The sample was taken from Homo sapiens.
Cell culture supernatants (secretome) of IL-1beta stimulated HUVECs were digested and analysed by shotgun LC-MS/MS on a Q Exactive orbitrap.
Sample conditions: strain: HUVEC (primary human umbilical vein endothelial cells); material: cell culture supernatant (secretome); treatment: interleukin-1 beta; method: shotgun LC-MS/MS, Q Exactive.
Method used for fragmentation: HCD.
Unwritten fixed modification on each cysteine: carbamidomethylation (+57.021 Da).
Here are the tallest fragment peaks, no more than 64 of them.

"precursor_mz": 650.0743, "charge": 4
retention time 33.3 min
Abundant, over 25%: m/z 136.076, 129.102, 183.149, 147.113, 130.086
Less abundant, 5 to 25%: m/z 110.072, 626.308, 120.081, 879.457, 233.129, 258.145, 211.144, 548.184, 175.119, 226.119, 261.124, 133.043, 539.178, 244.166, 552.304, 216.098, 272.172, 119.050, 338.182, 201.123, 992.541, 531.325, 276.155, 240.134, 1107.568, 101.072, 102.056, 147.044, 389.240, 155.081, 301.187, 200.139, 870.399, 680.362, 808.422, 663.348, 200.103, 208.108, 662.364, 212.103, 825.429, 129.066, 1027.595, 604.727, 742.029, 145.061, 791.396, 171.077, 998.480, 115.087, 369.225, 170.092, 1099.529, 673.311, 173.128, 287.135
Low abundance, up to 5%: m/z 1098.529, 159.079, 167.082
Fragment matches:
mz,ion
147.113,y1
276.155,y2
389.240,y3
552.304,y4
680.362,y5
808.422,y6
879.457,y7
992.541,y8
1107.568,y9
742.029,y20+++
261.124,b2
129.102,y1-H2O
130.086,y1-NH3
258.145,y2-H2O
791.396,y6-NH3
233.129,a2
200.103,internal GAA
216.098,internal SGA
287.135,internal SGAA
101.072,immonium Q
102.056,immonium E
136.076,immonium Y
Suggested sequence: YPLSGAAKEEDSNKDLAQQYLEK [99%]
Mass error: +0.9 ppm
Bonds covered: 11 of 22
Protein match: Stromelysin-2 (MMP10, P09238)
Residues: 18-40
Protein's organism: Homo sapiens